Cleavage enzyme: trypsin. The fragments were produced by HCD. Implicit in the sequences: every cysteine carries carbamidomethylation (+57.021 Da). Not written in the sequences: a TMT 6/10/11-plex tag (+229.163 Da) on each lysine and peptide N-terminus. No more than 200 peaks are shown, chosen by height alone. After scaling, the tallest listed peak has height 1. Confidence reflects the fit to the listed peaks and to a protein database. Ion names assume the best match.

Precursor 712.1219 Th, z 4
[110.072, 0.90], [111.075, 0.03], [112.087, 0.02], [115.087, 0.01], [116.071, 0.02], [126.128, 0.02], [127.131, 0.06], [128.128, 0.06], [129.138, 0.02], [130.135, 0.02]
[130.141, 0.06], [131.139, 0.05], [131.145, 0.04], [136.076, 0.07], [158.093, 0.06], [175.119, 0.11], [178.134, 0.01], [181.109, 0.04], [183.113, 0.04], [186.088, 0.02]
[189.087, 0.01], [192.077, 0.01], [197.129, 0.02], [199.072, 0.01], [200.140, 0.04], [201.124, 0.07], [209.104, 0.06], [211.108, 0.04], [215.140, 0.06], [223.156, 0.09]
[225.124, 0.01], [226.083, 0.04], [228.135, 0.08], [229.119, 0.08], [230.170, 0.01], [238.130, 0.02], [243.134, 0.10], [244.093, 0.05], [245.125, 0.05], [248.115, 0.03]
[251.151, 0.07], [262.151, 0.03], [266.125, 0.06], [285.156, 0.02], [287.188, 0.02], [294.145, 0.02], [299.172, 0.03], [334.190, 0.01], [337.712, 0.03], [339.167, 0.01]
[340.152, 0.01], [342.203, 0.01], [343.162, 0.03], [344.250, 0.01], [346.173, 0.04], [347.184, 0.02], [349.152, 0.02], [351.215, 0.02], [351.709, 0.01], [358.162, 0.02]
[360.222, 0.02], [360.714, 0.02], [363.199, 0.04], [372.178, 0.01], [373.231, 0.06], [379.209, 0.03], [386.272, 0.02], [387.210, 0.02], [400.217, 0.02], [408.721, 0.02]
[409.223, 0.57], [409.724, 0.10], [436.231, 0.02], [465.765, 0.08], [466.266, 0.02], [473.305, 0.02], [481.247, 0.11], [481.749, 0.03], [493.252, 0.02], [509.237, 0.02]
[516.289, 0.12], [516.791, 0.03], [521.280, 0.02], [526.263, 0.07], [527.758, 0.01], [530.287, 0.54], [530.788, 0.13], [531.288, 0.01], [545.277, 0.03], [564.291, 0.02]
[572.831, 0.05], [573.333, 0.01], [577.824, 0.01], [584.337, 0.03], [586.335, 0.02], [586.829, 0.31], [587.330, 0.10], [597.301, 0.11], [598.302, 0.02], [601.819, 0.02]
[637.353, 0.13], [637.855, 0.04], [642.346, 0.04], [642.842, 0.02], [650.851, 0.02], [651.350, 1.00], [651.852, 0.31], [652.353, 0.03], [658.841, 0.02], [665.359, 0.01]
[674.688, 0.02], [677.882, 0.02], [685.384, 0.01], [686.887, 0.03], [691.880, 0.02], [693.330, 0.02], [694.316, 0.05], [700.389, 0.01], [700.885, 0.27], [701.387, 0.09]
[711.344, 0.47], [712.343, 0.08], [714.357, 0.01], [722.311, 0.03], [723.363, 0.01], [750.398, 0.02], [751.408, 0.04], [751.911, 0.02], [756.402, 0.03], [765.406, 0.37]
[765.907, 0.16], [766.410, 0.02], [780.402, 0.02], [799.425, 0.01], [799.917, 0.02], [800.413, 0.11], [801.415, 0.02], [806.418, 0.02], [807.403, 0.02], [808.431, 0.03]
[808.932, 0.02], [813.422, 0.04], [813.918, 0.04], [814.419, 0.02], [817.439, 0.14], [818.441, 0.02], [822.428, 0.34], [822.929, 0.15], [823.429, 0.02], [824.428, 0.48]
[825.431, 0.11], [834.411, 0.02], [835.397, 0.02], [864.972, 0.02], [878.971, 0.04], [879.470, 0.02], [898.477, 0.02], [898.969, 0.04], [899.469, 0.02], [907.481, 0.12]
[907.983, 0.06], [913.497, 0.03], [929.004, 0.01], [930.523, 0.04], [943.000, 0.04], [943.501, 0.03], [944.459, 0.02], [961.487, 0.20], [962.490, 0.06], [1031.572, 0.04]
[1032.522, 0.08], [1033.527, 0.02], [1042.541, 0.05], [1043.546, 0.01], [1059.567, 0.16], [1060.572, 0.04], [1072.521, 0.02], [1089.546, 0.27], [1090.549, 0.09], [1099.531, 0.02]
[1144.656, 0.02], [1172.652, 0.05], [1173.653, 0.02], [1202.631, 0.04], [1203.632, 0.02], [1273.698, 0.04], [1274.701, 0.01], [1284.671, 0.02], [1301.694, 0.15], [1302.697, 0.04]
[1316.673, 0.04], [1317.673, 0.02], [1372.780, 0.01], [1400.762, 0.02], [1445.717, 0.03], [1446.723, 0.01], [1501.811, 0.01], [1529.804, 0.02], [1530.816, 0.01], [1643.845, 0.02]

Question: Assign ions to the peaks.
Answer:
immonium H	110.072
immonium H 13C	111.075
immonium R-NH3	112.087
reporter	126.128
reporter	127.131
reporter	128.128
reporter	129.138
reporter	130.135
reporter	130.141
reporter	131.139
reporter	131.145
immonium Y	136.076
y1-NH3	158.093
y1	175.119
internal-AH-CO	181.109
internal-NA	186.088
internal-TS	189.087
internal-NL-CO	200.140
internal-DL-CO	201.124
internal-AH	209.104
internal-LE-CO	215.140
internal-HL-CO	223.156
internal-LE-H2O	225.124
internal-EN-H2O	226.083
internal-NL	228.135
internal-DL	229.119
tag ion	230.170
internal-LE	243.134
internal-EN	244.093
y2-NH3	245.125
internal-HL	251.151
y2	262.151
internal-GAH	266.125
internal-NLG	285.156
internal-LNA	299.172
internal-DLE-H2O	340.152
internal-LEV	342.203
internal-VEN	343.162
y3-NH3	346.173
internal-NAY	349.152
b4^2+	351.709
internal-DLE	358.162
y3	363.199
internal-ELE	372.178
internal-LGAH	379.209
b1	386.272
b5-H2O^2+	400.217
b5^2+	409.223
b5^2+ 13C	409.724
internal-AHLN	436.231
b6^2+	465.765
b6^2+ 13C	466.266
b2	473.305
y8^2+	481.247
y8^2+ 13C	481.749
y4-NH3	509.237
b7-H2O^2+	521.280
y4	526.263
b7^2+	530.287
b7^2+ 13C	530.788
b7^2+ 13C2	531.288
y10^2+	545.277
b8-H2O^2+	577.824
b3-NH3	584.337
b8^2+	586.829
b8^2+ 13C	587.330
y5	597.301
y5 13C	598.302
y11^2+	601.819
b9-H2O^2+	642.346
b9-H2O^2+ 13C	642.842
b9^2+	651.350
b9^2+ 13C	651.852
b9^2+ 13C2	652.353
y12^2+	658.841
b16^3+	674.688
b4-NH3	685.384
b10-H2O^2+	691.880
y6-H2O	693.330
y6-NH3	694.316
b10^2+	700.885
b10^2+ 13C	701.387
y13-H2O^2+	714.357
y13^2+	723.363
b18^3+	750.398
b11-H2O^2+	756.402
b11^2+	765.406
b11^2+ 13C	765.907
b11^2+ 13C2	766.410
b5-H2O	799.425
b5-NH3	800.413
b5-NH3 13C	801.415
y7-H2O	806.418
y7-NH3	807.403
b12-H2O^2+	813.422
b12-NH3^2+	813.918
b12-NH3^2+ 13C	814.419
b5	817.439
b5 13C	818.441
b12^2+	822.428
b12^2+ 13C	822.929
b12^2+ 13C2	823.429
y7	824.428
y7 13C	825.431
b13^2+	878.971
b13^2+ 13C	879.470
b14-H2O^2+	898.477
b14-NH3^2+	898.969
b14-NH3^2+ 13C	899.469
b14^2+	907.481
b14^2+ 13C	907.983
b6-NH3	913.497
b6	930.523
b15^2+	943.000
b15^2+ 13C	943.501
y8-NH3	944.459
y8	961.487
y8 13C	962.490
a7	1031.572
y9	1032.522
y9 13C	1033.527
b7-NH3	1042.541
b7-NH3 13C	1043.546
b7	1059.567
b7 13C	1060.572
y10	1089.546
y10 13C	1090.549
a8	1144.656
b8	1172.652
b8 13C	1173.653
y11	1202.631
y11 13C	1203.632
a9	1273.698
a9 13C	1274.701
b9-NH3	1284.671
b9	1301.694
b9 13C	1302.697
y12	1316.673
y12 13C	1317.673
b10	1400.762
y13	1445.717
y13 13C	1446.723
a11	1501.811
b11	1529.804
b11 13C	1530.816
b12	1643.845

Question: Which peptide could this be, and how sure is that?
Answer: RSQTDLELEVENLGAHLNAYTSR
Confidence: firm, 99%

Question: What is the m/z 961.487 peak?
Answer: What appears at m/z 961.487 is y8, namely the last 8 residues (HLNAYTSR), charge 1+.

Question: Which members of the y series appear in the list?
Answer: y1, y2, y3, y4, y5, y7, y8, y9, y10, y11, y12 and y13.

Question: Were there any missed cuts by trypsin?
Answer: It contains 1, located after R1.

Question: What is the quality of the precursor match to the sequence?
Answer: m/z calculated: 712.1215. Resulting error: +0.6 ppm.